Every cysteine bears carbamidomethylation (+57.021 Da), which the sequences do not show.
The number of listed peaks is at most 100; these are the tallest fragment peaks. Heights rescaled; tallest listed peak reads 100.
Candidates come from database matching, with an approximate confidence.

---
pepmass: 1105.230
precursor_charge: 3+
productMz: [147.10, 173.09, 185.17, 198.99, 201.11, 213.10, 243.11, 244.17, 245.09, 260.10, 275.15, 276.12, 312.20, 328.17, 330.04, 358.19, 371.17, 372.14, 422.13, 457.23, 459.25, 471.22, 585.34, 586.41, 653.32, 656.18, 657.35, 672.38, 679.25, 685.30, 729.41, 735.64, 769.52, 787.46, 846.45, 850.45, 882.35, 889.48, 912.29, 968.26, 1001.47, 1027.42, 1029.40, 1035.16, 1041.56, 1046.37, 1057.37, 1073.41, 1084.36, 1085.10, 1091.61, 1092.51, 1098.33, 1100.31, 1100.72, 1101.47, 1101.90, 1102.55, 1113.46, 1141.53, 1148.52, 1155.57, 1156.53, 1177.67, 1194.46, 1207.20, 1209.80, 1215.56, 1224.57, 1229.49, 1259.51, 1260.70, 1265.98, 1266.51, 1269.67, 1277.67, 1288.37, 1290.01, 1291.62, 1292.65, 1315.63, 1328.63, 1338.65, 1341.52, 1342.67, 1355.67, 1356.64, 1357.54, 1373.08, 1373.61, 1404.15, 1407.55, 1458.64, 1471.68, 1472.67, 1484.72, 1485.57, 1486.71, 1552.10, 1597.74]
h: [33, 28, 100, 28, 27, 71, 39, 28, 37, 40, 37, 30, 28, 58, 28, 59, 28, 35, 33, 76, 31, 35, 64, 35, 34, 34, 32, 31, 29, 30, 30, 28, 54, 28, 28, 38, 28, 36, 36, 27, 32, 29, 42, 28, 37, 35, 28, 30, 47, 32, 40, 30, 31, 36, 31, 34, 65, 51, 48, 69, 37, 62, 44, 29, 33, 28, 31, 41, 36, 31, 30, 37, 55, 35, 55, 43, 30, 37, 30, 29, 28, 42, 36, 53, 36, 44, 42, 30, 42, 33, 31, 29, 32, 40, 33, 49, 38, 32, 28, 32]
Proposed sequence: none found

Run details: Organism: Homo sapiens. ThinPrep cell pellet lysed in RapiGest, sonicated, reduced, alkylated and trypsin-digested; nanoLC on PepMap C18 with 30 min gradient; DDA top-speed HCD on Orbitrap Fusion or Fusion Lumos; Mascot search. enzyme=trypsin. Fragments were measured at unit resolution, so match them within 0.5 m/z.